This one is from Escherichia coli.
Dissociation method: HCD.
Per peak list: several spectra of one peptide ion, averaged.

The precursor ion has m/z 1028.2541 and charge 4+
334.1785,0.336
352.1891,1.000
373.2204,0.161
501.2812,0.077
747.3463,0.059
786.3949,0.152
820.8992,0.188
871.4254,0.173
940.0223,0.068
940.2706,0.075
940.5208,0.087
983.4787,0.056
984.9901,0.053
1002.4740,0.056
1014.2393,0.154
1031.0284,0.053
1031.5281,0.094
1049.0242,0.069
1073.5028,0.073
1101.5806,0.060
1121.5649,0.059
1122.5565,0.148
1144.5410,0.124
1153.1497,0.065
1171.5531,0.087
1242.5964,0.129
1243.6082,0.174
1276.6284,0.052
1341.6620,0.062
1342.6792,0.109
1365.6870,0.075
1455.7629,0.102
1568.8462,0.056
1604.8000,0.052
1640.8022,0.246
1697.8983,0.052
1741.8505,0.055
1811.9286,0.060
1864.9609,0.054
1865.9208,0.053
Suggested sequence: AN[+0.9840]ISDSYVLLRDGEAFLFGAN[+0.9840]ITPMAVASTHVVC[+57.0215]DPTR (prob. 0.85)
Molecular formula: C180H281N47O59S2; Protein's organism: Escherichia coli; Order taken from the database: A1-L17, F18-I22, P24-A26, S29-T30, H31-V32, V33-D35, P36-R38
Assignments: y15 1640.8022 | y15++ 820.8992 | y11 13C 1243.6082 | y16++ 871.4254 | y3 373.2204 | y11 1242.5964 | y10 1171.5531 | y12 1341.6620 | y6 747.3463 | y8 983.4787 | y16 1741.8505 | b17 1865.9208